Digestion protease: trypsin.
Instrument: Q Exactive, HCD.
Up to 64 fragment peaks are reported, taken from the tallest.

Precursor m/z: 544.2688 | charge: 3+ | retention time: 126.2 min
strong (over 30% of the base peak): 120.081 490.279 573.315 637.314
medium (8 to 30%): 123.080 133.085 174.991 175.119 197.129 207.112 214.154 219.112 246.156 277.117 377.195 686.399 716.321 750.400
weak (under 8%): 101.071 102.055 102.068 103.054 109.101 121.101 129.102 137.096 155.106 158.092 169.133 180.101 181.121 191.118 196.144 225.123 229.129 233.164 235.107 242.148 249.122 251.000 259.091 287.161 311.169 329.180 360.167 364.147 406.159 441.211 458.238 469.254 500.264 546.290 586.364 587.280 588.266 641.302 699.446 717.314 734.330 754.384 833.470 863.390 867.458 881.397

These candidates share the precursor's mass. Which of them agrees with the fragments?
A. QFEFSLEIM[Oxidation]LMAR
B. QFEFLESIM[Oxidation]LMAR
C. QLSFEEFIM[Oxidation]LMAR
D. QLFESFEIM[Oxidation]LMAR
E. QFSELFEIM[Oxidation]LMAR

C - QLSFEEFIM[Oxidation]LMAR. The number of matched b and y ions is 7 for A, 7 for B, 10 for C, 8 for D and 7 for E.

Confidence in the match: 0.99
Fragment assignments: y1 = 175.12, y2 = 246.16, y3 = 377.20, y4 = 490.28, y5 = 637.31, y6 = 750.40, b2 = 242.15, b3 = 329.18, b6 = 734.33, b7 = 881.40, y1-NH3 = 158.09, y2-NH3 = 229.13, y3-NH3 = 360.17, y5-CH4SO = 573.32, y6-CH4SO = 686.40, y7-CH4SO = 833.47, b2-NH3 = 225.12, b3-H2O = 311.17, b4-H2O = 458.24, b5-H2O = 587.28, b5-NH3 = 588.27, b6-H2O = 716.32, b6-NH3 = 717.31, b7-H2O = 863.39, a1 = 101.07, a2 = 214.15, int. SF-CO = 207.11, int. SF = 235.11, int. FE-CO = 249.12, int. EE = 259.09, int. FE = 277.12, int. SFE = 364.15, int. FEE = 406.16, imm. E = 102.06, imm. F = 120.08